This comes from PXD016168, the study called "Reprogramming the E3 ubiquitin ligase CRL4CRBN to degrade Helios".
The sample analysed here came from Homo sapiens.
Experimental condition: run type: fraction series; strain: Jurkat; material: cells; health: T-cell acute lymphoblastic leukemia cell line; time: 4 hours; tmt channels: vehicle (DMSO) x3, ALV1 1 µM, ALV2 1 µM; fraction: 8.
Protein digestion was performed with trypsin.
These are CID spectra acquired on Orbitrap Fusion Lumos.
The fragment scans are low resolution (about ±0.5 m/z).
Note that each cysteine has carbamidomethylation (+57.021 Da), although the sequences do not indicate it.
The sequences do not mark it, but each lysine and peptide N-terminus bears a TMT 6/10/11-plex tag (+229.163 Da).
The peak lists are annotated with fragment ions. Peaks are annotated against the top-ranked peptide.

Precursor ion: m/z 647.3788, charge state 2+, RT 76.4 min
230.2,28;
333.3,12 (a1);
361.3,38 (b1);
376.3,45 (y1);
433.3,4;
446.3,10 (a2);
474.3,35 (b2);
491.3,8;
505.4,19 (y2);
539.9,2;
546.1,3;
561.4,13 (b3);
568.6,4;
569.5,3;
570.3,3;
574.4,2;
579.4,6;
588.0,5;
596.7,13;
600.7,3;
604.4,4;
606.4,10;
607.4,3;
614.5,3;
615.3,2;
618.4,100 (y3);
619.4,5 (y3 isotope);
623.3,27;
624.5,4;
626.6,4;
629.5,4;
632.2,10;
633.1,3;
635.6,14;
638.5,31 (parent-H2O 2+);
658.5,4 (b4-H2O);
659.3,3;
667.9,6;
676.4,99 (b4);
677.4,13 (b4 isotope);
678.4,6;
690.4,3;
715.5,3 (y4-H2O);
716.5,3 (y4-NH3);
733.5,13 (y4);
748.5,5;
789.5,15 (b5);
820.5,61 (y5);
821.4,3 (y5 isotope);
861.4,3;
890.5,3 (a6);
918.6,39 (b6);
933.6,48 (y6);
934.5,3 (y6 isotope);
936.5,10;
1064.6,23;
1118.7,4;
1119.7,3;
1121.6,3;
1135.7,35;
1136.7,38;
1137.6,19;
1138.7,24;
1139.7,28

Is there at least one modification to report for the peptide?
No, nothing to report.

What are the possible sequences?
MISDIEK
Reliability: firm, 99%

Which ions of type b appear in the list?
b1, b2, b3, b4, b5 and b6.

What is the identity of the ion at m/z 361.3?
m/z 361.3 represents b1, namely the first residue (M), charge 1+.

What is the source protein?
Centromere protein U (CENPU, Q71F23), residues 309 to 315.

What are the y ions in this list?
y1, y2, y3, y4, y5 and y6.